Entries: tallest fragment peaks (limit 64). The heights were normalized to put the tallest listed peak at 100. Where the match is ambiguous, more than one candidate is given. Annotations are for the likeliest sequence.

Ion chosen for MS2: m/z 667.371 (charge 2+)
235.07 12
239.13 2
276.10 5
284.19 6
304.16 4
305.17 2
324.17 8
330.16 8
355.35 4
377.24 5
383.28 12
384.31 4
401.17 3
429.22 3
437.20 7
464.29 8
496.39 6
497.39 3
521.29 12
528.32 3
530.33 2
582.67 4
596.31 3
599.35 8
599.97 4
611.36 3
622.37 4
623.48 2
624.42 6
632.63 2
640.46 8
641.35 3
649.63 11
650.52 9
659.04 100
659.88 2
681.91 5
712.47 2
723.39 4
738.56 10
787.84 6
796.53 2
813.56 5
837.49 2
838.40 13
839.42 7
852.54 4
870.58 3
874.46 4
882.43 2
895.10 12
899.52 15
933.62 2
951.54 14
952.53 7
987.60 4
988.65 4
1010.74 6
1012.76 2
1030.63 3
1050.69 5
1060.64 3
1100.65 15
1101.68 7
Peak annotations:
m/z 276.10: y2
m/z 284.19: b3
m/z 355.35: a4
m/z 377.24: y3
m/z 383.28: b4
m/z 384.31: b4 iso1
m/z 464.29: y4
m/z 496.39: b5
m/z 497.39: b5 iso1
m/z 521.29: y5
m/z 611.36: b6
m/z 622.37: y6
m/z 623.48: y6 iso1
m/z 712.47: b7
m/z 723.39: y7
m/z 813.56: b8
m/z 838.40: y8
m/z 839.42: y8 iso1
m/z 852.54: b9-18
m/z 870.58: b9
m/z 951.54: y9
m/z 952.53: y9 iso1
m/z 1030.63: a11
m/z 1050.69: y10
First choice: AVLVIDTTGSTTR, very high
Molecular formula: C56H100N16O21 | Matched intensity: 31% | Observed mass: 1332.727 Da | Peptide ends: one end was not made by the enzyme | Order not fixed by the main ion series: A1-L3, T12-R13

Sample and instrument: This sample is of Cutibacterium granulosum DSM 20700 origin. Protein digestion was performed with trypsin. Spectra were recorded on Orbitrap Fusion Lumos using CID fragmentation. Fragment m/z values are accurate only to about 0.5.